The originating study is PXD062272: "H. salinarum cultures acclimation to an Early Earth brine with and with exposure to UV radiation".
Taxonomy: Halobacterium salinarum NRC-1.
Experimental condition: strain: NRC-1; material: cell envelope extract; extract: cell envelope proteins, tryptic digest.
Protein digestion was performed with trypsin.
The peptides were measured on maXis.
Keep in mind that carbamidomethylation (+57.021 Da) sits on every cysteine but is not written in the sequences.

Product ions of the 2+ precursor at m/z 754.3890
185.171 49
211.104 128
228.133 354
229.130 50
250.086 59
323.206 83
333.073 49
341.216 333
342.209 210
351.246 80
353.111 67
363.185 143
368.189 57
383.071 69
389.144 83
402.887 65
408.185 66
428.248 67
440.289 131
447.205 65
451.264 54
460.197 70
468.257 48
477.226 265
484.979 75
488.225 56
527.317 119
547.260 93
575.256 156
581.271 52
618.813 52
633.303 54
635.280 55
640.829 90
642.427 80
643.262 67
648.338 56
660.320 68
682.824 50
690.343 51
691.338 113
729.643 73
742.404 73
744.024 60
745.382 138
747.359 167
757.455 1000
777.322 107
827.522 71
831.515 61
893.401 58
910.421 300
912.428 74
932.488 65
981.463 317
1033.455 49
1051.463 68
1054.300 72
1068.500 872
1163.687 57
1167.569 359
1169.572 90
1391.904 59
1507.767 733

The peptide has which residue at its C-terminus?
Lysine, symbol K.

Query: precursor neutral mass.
Using (m/z − 1.00728) × 2, the mass is 1506.763 Da.

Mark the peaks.
363.185	y3
477.226	y4
690.343	y6
747.359	y7
910.421	y8
981.463	y9
1068.500	y10
1167.569	y11
640.829	y12^2+
228.133	b2
341.216	b3
440.289	b4
527.317	b5
932.488	b9
460.197	y4-NH3
893.401	y8-NH3
447.205	y8-NH3^2+
1051.463	y10-NH3
211.104	b2-NH3
323.206	b3-H2O
745.382	precursor-H2O^2+
1507.767	precursor

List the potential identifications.
INIVSAYGNVNSEK (prob. 99%)

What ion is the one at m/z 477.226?
The ion y4 gives the peak at m/z 477.226; it corresponds to the last 4 residues (NSEK), charge 1+.

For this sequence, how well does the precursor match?
Calc. m/z 754.3912, error -2.9 ppm.

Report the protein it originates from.
Flagellin B3 (flaB3, P13078), residues 62 to 75.

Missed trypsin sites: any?
None present.